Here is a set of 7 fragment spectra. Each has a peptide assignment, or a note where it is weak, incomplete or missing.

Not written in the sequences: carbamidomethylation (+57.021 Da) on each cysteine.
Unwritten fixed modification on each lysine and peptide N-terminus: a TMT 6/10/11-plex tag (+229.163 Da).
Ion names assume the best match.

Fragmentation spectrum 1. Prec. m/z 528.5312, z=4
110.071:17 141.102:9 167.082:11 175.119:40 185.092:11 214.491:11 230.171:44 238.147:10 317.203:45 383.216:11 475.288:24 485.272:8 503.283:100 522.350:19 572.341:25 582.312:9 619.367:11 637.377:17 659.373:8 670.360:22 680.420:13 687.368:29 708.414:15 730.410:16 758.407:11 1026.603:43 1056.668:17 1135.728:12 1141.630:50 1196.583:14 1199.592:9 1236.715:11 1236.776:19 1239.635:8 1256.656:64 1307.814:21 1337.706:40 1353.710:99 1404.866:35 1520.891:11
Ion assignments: 503.283 -> b2, 1353.710 -> y10, 1256.656 -> y9, 1141.630 -> y8, 317.203 -> b1, 230.171 -> cleaved tag, 1026.603 -> y7, 175.119 -> y1, 687.368 -> b4, 572.341 -> a3, 475.288 -> a2, 110.071 -> immonium H, 730.410 -> a5, 185.092 -> int. PS, 758.407 -> b5, 167.082 -> int. PS-H2O, 383.216 -> y3, 582.312 -> y5, 1239.635 -> y9-NH3, 485.272 -> b2-H2O, 659.373 -> a4
Candidate peptides:
#1 SWPSAPDDSKAQAHR [0.99]
Chemical formula: C86[13C]8H145N25[15N]2O28
Calculated monoisotopic mass: 2110.0961 Da
Error: -0.2 ppm
Matched intensity: 68%
Cleavages seen: 10 of 14
From protein: PDZ and LIM domain protein 4 (PDLIM4, P50479)
Location: 87-101

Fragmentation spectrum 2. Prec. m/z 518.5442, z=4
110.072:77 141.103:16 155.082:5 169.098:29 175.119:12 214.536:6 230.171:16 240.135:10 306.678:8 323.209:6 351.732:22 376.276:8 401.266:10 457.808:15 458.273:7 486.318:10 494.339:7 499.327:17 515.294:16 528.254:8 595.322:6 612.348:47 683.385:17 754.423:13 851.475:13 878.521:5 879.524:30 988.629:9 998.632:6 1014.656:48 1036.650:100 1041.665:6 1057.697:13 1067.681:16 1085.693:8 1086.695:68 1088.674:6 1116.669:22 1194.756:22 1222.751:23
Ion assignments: 110.072 -> immonium H, 1116.669 -> b6, 230.171 -> cleaved tag, 175.119 -> y1, 528.254 -> y4, 1088.674 -> a6
Candidate peptides:
#1 KASLEELQSVHSER [0.60]

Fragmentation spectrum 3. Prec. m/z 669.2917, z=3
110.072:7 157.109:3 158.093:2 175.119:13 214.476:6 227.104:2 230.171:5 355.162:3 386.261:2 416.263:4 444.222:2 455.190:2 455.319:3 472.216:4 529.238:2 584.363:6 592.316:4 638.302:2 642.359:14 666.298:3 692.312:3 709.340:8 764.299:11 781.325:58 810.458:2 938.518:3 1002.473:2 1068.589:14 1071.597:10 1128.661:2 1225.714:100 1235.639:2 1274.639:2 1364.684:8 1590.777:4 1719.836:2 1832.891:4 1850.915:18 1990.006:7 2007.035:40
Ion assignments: 175.119 -> y1, 110.072 -> immonium H, 230.171 -> cleaved tag, 592.316 -> b4, 157.109 -> y1-H2O, 444.222 -> b7²⁺, 158.093 -> y1-NH3, 1002.473 -> b8
Candidate peptides:
#1 STSSHGTDEM(ox)ESSSYR [0.90]
Chemical formula: C76[13C]4H125N22[15N]O35S
Calculated monoisotopic mass: 2004.8534 Da
Error: -0.0 ppm
Matched intensity: 10%
Cleavages seen: 4 of 15
From protein: PHD finger protein 6 (PHF6, Q8IWS0)
Location: 181-196

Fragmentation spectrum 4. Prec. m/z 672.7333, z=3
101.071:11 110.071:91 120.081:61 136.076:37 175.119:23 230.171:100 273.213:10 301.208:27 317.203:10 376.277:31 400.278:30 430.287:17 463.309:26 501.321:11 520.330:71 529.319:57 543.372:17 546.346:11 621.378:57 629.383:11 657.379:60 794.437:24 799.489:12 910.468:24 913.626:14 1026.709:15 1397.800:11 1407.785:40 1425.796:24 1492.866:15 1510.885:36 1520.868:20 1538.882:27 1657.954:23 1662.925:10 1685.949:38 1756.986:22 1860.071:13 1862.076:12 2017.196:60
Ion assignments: 230.171 -> cleaved tag, 175.119 -> y1, 543.372 -> b3, 430.287 -> b2, 799.489 -> b5, 101.071 -> immonium Q, 317.203 -> b1
Candidate peptides:
#1 SLLQQLENVTKER [0.90]
Chemical formula: C82[13C]8H156N22[15N]2O27
Calculated monoisotopic mass: 2015.1781 Da
Error: -0.0 ppm
Matched intensity: 16%
Cleavages seen: 5 of 12
From protein: E3 ubiquitin-protein ligase TRIM33 (TRIM33, Q9UPN9)
Location: 379-391

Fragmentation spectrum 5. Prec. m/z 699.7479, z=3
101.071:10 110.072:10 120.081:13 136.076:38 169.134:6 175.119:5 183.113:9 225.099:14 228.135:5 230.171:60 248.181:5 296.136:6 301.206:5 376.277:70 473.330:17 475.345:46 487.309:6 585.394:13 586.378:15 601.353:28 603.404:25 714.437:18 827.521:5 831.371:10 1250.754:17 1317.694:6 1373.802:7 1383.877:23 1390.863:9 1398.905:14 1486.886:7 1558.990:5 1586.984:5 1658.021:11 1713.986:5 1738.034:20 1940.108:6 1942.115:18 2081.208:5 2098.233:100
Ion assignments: 230.171 -> cleaved tag, 1486.886 -> b10, 1373.802 -> b9, 487.309 -> b3, 301.206 -> b1, 175.119 -> y1
Candidate peptides:
#1 AVSAVKNMNLPEIPR [0.90]
Chemical formula: C87[13C]8H163N23[15N]2O25S
Calculated monoisotopic mass: 2096.2182 Da
Error: +1.8 ppm
Matched intensity: 13%
Cleavages seen: 5 of 14
From protein: AP-3 complex subunit sigma-1 (AP3S1, Q92572)
Location: 161-175

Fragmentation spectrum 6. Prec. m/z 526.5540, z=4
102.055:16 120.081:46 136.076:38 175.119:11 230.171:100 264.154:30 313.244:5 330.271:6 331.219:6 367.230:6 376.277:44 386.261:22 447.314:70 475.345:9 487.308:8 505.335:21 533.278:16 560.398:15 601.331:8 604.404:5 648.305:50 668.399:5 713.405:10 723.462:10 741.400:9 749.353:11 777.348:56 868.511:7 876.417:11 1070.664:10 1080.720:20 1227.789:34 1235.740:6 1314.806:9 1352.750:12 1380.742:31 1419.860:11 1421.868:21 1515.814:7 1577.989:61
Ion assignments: 230.171 -> cleaved tag, 447.314 -> y2, 777.348 -> b5, 648.305 -> b4, 120.081 -> immonium F, 376.277 -> y1, 136.076 -> immonium Y, 1227.789 -> y6, 1380.742 -> b8, 505.335 -> int. FK, 1080.720 -> y5, 533.278 -> b3, 102.055 -> immonium E, 560.398 -> y3, 1352.750 -> a8, 876.417 -> b6, 749.353 -> a5, 723.462 -> y4, 331.219 -> b1, 604.404 -> int. VFK, 668.399 -> int. FKY
Candidate peptides:
#1 TSDDEVFKYLAK [0.99]
Chemical formula: C88[13C]12H158N17[15N]3O28
Calculated monoisotopic mass: 2102.1868 Da
Error: +0.0 ppm
Matched intensity: 71%
Cleavages seen: 10 of 11
From protein: Carboxypeptidase D (CPD, O75976)
Location: 282-293

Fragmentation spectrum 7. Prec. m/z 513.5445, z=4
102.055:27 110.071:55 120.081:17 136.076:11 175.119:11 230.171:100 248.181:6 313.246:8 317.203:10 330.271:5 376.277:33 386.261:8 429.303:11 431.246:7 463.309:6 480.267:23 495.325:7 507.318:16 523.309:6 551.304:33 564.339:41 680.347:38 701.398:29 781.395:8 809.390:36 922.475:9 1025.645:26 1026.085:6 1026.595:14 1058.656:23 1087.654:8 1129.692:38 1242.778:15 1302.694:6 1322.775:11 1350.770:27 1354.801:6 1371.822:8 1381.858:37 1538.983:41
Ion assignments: 230.171 -> cleaved tag, 110.071 -> immonium H, 564.339 -> y3, 1129.692 -> y6, 680.347 -> b4, 809.390 -> b5, 551.304 -> b3, 376.277 -> y1, 701.398 -> y4, 1350.770 -> b8, 102.055 -> immonium E, 480.267 -> b2, 1058.656 -> y5, 507.318 -> y2, 1242.778 -> y7, 1322.775 -> a8, 429.303 -> int. AK, 136.076 -> immonium Y, 317.203 -> b1, 922.475 -> b6, 1371.822 -> y8, 781.395 -> a5, 495.325 -> int. KH, 1026.085 -> precursor²⁺, 1354.801 -> y8-NH3, 523.309 -> a3
Candidate peptides:
#1 SYAEELAKHGMK [0.99]
Chemical formula: C83[13C]12H154N19[15N]3O25S
Calculated monoisotopic mass: 2050.1490 Da
Error: -0.0 ppm
Matched intensity: 76%
Cleavages seen: 11 of 11
From protein: Very-long-chain 3-oxoacyl-CoA reductase (HSD17B12, Q53GQ0)
Location: 65-76

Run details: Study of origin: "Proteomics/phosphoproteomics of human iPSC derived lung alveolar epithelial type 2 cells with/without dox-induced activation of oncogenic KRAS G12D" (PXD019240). The material is from Homo sapiens. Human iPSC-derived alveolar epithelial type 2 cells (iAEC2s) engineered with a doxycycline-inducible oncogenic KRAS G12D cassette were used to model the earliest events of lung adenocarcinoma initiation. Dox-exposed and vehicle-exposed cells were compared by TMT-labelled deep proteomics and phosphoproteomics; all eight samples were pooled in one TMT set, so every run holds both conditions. Digestion was done with trypsin. Measured on Q Exactive HF-X. Charge deconvolution was applied to those fragments whose charge was readable.